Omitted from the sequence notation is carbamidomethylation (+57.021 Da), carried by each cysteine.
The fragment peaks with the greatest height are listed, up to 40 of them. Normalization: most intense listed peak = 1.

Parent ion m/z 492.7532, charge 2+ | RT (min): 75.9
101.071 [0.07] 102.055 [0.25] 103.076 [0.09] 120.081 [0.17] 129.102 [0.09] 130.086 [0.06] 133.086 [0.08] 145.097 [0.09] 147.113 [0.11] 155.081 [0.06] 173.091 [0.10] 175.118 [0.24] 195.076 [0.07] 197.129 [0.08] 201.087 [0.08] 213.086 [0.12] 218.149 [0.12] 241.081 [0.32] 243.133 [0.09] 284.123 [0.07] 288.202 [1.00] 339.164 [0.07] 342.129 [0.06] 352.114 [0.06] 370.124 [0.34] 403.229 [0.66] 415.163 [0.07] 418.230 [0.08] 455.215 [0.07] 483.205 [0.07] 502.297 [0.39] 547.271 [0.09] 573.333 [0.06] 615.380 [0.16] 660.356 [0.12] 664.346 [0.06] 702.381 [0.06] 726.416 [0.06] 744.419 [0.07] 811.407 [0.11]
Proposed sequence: (pyro)-QEELVDIR
Confidence: very strong
Calculated monoisotopic mass: 983.4924 Da; Error: -0.5 ppm; Matched intensity: 67%; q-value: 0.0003; Protein match: Large ribosomal subunit protein uL29c (AXG93_4485s1200, A0A176WH53); Residues: 60-67; Species: Marchantia polymorpha
What each peak is:
101.071 [0.07][imm(Q)] 102.055 [0.25][imm(E)] 103.076 [0.09][?] 120.081 [0.17][?] 129.102 [0.09][?] 130.086 [0.06][?] 133.086 [0.08][?] 145.097 [0.09][?] 147.113 [0.11][?] 155.081 [0.06][?] 173.091 [0.10][?] 175.118 [0.24][y_1] 195.076 [0.07][?] 197.129 [0.08][?] 201.087 [0.08][?] 213.086 [0.12][a_2] 218.149 [0.12][?] 241.081 [0.32][b_2] 243.133 [0.09][int(EL)] 284.123 [0.07][?] 288.202 [1.00][y_2] 339.164 [0.07][?] 342.129 [0.06][a_3] 352.114 [0.06][b_3-H2O] 370.124 [0.34][b_3] 403.229 [0.66][y_3] 415.163 [0.07][?] 418.230 [0.08][?] 455.215 [0.07][a_4] 483.205 [0.07][b_4] 502.297 [0.39][y_4] 547.271 [0.09][?] 573.333 [0.06][?] 615.380 [0.16][y_5] 660.356 [0.12][?] 664.346 [0.06][?] 702.381 [0.06][?] 726.416 [0.06][y_6-H2O] 744.419 [0.07][y_6] 811.407 [0.11][?]

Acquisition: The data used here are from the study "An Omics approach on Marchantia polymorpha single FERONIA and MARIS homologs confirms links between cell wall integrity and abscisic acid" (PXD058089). Organism: Marchantia polymorpha. Sample conditions: run type: fraction series; material: thallus with rhizoids; pooled conditions: Tak-1, Tak-2, Mpfer-1, Mpmri-1; extract: strong cation exchange fractionation; fraction: SCX fraction 5. The sample was digested using trypsin. Acquired on Q Exactive Plus with HCD.